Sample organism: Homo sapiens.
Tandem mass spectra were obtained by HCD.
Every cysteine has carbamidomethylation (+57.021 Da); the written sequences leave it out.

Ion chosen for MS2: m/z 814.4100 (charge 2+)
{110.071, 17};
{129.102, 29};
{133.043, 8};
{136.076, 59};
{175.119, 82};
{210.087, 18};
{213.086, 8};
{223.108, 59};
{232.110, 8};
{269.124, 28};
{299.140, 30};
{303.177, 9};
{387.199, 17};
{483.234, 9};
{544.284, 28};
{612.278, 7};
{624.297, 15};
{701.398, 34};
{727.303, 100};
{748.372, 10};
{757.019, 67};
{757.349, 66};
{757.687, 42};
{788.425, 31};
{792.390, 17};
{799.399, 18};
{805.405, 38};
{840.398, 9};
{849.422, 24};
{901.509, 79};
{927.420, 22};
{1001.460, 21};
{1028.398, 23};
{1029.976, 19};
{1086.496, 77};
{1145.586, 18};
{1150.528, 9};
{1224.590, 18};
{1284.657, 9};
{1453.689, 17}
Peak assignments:
- y(1) +R, 175.119
- y(2) +Q, 303.177
- y(6), 701.398
- y(7) +S, 788.425
- y(8) +L, 901.509
- y(10) +ED, 1145.586
- b(3) +YYR, 483.234
- b(4) +E, 612.278
- b(5) +D, 727.303
- b(7) +LS, 927.420
- b(10) +PSI, 1224.590
- b(12) +TQ, 1453.689
- y(3)-NH3, 387.199
- y(11)-NH3, 1284.657
- a(2), 299.140
- prec-H2O^2+, 805.405
- imm(Y), 136.076
Potential peptides:
1) YYREDLSPSITQR - 0.99
Modified residues: none | Formula: C71H110N20O24 | Calculated mass: 1626.8002 Da | Matched intensity: 48% | Cleavages seen: 8 of 12 | Protein match: Nidogen-1 (NID1, P14543) | Position in protein: 121-133 | Precursor neutral mass: 1626.805 Da